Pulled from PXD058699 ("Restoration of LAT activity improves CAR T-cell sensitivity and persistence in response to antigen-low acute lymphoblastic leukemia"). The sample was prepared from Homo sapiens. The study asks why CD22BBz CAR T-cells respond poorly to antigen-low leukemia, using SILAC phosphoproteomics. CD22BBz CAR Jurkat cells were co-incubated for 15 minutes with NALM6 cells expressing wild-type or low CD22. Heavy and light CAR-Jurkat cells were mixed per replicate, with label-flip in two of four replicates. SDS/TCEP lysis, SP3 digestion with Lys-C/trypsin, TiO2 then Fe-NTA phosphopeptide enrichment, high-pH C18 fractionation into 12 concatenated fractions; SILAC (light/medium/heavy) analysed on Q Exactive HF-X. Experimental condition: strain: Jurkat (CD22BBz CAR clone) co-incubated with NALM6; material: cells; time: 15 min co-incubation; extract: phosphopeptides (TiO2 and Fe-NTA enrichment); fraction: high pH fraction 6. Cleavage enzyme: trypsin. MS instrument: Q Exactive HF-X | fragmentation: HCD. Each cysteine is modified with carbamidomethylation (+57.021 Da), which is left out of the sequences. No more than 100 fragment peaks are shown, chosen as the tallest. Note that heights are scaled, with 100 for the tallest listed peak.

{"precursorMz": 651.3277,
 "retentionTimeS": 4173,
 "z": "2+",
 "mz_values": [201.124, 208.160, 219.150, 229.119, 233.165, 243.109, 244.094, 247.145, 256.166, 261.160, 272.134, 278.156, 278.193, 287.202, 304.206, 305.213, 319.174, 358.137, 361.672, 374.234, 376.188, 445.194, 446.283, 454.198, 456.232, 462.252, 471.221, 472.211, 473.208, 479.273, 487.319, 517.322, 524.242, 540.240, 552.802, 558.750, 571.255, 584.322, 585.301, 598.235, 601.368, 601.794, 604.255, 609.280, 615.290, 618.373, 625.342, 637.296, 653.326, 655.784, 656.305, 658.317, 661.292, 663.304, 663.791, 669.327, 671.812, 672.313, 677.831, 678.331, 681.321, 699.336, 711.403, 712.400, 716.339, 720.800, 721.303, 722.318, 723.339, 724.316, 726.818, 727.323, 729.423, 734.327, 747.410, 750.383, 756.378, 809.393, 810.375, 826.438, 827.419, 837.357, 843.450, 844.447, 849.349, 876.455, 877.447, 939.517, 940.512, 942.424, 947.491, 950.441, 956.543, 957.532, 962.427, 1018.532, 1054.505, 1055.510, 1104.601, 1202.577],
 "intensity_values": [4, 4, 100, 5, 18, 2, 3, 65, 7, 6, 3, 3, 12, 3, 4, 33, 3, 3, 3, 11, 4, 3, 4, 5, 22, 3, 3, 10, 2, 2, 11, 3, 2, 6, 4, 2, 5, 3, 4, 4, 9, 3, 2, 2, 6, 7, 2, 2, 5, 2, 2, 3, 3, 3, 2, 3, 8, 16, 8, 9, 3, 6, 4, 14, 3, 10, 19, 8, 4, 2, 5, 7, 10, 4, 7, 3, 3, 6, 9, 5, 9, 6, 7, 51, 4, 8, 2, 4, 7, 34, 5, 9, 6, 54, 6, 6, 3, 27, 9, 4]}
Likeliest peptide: VFIDQNLS[+79.9663]PGK[+4.0251], probability 99%
Mods: phosphorylation on S8 and a SILAC label on K11
Monoisotopic mass: 1300.6366 Da
Intensity explained: 59%
Bond coverage: 8 of 10
Protein match: Transcription factor Dp-1 (TFDP1, Q14186)
Position in protein: 16-26
Precursor neutral mass: 1300.641 Da
Residues whose order the peaks leave open: D4-Q5, G10-K11
Matched peaks: y_2+ 208.160; y_3+ 305.213; y_4+ 472.211; y_5+ 585.301; y_6+ 699.336; y_8+ 942.424; y_9+ 1055.510; y_10+ 1202.577; y_10++ 601.794; b_2+ 247.145; y_3-H2O+ 287.202; y_4-H3PO4+ 374.234; y_4-H2O+ 454.198; y_5-H3PO4+ 487.319; y_6-H3PO4+ 601.368; y_7-H3PO4+ 729.423; y_7-H2O+ 809.393; y_7-NH3+ 810.375; y_8-H3PO4+ 844.447; y_9-H3PO4+ 957.532; y_9-H3PO4++ 479.273; y_10-H3PO4+ 1104.601; y_10-H3PO4++ 552.802; a_2+ 219.150; internal ID-CO 201.124; internal ID 229.119; internal FI-CO 233.165; internal QN 243.109; internal DQ 244.094; internal FI 261.160; internal DQN 358.137; internal FID 376.188; internal IDQN 471.221